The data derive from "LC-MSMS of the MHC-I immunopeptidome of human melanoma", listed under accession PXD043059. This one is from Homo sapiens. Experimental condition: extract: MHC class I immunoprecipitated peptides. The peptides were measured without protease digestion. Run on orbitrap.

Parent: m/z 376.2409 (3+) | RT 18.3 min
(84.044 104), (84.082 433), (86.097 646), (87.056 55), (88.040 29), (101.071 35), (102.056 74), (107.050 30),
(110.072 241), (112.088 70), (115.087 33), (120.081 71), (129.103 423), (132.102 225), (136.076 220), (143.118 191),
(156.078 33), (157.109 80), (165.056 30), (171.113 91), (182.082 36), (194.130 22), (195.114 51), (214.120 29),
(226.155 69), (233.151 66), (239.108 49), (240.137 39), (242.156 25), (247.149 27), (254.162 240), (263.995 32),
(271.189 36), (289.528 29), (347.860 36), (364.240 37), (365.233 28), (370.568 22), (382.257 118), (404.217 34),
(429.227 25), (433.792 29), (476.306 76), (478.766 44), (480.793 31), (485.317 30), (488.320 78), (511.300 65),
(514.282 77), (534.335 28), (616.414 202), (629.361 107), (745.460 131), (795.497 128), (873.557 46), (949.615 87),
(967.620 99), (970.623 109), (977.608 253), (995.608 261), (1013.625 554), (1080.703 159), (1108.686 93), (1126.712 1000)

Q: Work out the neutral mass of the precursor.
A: M = (m/z − 1.00728) × 3 = 1125.701 Da.

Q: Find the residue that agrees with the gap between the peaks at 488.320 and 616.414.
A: Gap 128.094: lysine (K), residue mass 128.095.

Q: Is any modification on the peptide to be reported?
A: Negative.

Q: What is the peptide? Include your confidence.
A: RPKEKRVTL
Confidence: 99%

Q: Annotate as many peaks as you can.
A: 1126.712: parent; 86.097: imm L/I; 84.082: imm K-NH3; 995.608: b8; 977.608: b8-H2O; 254.162: b2; 132.102: y1; 616.414: y5; 745.460: y6; 795.497: b6; 382.257: b3; 84.044: imm E-H2O; 967.620: a8; 488.320: y4; 102.056: imm E; 112.088: imm R-NH3; 233.151: y2; 511.300: b4; 873.557: y7; 485.317: int KRVT; 365.233: b3-NH3; 247.149: b4-H2O^2; 370.568: parent-NH3^3